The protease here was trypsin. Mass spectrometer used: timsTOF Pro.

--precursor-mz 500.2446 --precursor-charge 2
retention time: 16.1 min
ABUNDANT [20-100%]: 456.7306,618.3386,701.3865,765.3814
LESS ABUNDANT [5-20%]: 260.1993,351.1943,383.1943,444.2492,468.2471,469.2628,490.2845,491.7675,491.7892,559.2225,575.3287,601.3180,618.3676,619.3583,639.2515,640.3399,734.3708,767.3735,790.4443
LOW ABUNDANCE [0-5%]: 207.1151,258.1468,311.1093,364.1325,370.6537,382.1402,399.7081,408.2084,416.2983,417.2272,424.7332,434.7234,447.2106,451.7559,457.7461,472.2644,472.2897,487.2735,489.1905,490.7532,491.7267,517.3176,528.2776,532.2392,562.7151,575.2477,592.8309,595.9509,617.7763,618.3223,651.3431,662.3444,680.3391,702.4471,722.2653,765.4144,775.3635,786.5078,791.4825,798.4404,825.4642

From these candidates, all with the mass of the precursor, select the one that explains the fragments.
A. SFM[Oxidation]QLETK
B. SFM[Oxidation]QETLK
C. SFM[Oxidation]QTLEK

Answer: B
Totals of matched b and y ions: 6 for A, 8 for B and 6 for C.

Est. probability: 99%
Peak annotations:
207.1151 → a2
260.1993 → y2
351.1943 → y6-CH4SO²⁺
364.1325 → b3-H2O
382.1402 → b3
383.1943 → y6²⁺
456.7306 → y7²⁺
468.2471 → parent-CH4SO²⁺
490.2845 → y4
491.7267 → parent-NH3²⁺
575.2477 → b5-CH4SO
601.3180 → y5-NH3
618.3386 → y5
639.2515 → b5
701.3865 → y6-CH4SO
765.3814 → y6